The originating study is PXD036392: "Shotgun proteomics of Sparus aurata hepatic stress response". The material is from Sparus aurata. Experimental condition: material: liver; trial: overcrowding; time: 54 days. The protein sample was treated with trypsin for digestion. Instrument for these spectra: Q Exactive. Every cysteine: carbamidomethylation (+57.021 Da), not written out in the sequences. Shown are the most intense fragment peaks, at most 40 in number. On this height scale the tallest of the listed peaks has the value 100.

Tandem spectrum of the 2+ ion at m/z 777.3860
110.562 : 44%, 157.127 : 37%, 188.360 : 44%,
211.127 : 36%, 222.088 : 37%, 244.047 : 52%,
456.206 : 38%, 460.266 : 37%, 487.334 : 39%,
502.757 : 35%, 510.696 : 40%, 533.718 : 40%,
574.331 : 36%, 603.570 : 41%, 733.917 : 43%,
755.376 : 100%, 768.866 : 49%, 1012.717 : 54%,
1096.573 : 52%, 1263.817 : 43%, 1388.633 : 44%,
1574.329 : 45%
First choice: NTQNDLLHSENIR
Certainty: low, 60%
Other candidates: another sequence or form (low, 40%)
Neutral mass: 1552.757 Da
Peak labels:
y6+	755.38
p-NH3++	768.87
y9+	1096.57